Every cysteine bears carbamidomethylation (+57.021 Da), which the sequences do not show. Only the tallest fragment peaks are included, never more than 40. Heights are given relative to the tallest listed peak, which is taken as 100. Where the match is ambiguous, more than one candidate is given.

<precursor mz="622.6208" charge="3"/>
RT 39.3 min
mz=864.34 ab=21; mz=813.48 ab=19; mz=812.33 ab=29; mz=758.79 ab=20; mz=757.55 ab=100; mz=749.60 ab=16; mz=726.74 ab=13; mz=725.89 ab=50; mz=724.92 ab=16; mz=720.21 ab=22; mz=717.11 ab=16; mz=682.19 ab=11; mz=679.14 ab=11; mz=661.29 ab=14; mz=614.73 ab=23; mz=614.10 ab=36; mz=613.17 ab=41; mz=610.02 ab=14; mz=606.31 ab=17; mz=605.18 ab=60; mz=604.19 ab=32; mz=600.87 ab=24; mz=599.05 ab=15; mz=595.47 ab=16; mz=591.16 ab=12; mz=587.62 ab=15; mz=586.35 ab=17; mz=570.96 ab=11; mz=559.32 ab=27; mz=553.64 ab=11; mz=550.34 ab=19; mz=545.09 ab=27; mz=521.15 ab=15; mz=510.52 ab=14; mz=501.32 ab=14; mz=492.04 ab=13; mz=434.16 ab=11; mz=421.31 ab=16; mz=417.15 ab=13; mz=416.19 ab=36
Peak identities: 416.19 y4; 545.09 y5; 864.34 y8; 812.33 y14^2+; 559.32 b9^2+; 725.89 b12^2+; 661.29 b11^2+ or b6-H2O; 417.15 y4 M+1
Likeliest peptide: NKPEPICYDGFEPSGR
Estimated probability: 0.90
Not ruled out: none in contention
Calculated monoisotopic mass: 1864.8414 Da
Share of listed intensity explained: 24%
Precursor neutral mass: 1864.841 Da
Residues whose order the peaks leave open: N1-K2, P3-Y8, G10-F11, P13-R16

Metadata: The enzyme used for digestion was trypsin. Frag. method: CID. Fragment m/z values are accurate only to about 0.5.